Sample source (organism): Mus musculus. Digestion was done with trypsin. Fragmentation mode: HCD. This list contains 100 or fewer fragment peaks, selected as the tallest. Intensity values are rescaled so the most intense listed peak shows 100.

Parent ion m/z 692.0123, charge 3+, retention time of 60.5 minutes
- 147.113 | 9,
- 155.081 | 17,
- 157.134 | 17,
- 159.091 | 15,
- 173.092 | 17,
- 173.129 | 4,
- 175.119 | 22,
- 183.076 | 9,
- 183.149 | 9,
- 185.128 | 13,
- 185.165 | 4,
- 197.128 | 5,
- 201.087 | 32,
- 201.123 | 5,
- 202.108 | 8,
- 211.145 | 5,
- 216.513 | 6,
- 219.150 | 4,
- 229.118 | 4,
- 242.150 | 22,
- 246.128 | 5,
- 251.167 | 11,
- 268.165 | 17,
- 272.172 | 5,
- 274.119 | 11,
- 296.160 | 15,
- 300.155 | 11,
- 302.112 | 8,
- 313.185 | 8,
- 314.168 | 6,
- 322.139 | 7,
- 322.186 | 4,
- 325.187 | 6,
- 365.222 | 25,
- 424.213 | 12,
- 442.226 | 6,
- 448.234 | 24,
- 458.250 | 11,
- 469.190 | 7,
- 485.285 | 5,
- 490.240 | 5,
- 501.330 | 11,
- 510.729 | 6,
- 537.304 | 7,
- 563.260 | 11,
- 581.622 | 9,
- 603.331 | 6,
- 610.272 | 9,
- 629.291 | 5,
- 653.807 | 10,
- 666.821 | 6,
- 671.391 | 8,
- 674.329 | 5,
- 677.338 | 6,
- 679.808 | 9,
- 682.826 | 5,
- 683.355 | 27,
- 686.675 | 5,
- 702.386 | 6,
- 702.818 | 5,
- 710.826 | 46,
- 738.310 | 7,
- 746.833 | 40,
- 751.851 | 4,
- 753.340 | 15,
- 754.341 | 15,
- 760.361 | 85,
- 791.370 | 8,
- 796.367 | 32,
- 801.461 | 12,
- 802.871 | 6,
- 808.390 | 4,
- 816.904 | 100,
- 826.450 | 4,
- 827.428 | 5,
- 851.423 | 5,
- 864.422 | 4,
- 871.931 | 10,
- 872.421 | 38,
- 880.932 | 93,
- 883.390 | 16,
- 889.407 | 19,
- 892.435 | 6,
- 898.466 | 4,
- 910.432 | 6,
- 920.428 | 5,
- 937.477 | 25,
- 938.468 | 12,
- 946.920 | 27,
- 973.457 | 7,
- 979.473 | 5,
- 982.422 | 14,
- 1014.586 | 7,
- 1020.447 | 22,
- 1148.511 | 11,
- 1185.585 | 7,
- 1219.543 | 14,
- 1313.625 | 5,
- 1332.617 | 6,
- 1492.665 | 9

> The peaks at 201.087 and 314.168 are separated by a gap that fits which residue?
Here the gap is 113.081, a match for leucine or isoleucine (L/I) with its residue mass of 113.084.

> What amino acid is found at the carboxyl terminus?
Arginine, i.e. R.

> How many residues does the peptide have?
Number of residues: 17.

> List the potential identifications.
EAIQLVNTREEVEDLC(+57.02)R (confident)

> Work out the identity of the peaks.
y1 175.119
y3 448.234
y4 563.260
y6 791.370
y10 2+ 653.807
y11 2+ 710.826
y12 2+ 760.361
y13 2+ 816.904
y14 2+ 880.932
y15 2+ 937.477
b2 201.087
b3 314.168
b4 442.226
y12-NH3 2+ 751.851
y13-NH3 2+ 808.390
y14-H2O 2+ 871.931
y14-NH3 2+ 872.421
b2-H2O 183.076
b3-H2O 296.160
b5-H2O 537.304
b12-NH3 2+ 683.355
a2 173.092
AI-CO internal 157.134
AI internal 185.128
EV-CO internal 201.123
EV internal 229.118
IQ internal 242.150
LC(+57.02)-CO internal 246.128
LC(+57.02) internal 274.119
AIQ internal 313.185